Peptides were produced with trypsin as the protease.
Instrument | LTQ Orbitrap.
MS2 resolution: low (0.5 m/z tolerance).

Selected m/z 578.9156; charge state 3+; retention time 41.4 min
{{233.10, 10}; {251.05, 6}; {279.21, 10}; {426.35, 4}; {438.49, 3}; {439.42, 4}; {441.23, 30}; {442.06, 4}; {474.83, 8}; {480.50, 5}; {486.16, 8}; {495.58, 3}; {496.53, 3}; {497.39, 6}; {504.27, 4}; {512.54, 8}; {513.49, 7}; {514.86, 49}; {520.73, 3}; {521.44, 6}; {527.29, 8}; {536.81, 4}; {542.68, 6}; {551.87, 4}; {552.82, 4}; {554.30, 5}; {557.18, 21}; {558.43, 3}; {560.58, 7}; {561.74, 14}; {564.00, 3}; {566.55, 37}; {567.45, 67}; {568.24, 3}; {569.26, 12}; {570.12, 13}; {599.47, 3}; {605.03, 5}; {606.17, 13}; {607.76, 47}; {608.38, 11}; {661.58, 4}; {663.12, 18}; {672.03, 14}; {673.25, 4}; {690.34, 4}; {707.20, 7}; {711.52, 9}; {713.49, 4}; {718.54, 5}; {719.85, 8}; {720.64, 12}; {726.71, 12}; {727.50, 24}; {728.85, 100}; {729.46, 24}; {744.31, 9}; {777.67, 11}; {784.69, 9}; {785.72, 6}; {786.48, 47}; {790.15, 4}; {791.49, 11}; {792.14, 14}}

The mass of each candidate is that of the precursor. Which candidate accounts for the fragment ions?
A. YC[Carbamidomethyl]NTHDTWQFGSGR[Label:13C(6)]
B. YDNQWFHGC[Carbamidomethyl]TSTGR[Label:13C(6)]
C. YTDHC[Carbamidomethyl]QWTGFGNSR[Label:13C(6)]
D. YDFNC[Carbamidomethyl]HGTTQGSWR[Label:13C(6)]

YDNQWFHGC[Carbamidomethyl]TSTGR[Label:13C(6)], labeled B.

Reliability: high
Identified fragments:
mz,ion
426.35,y4
527.29,y5
744.31,y7
441.23,y8^2+
514.86,y9^2+
607.76,y10^2+
672.03,y11^2+
728.85,y12^2+
786.48,y13^2+
279.21,b2
707.20,b5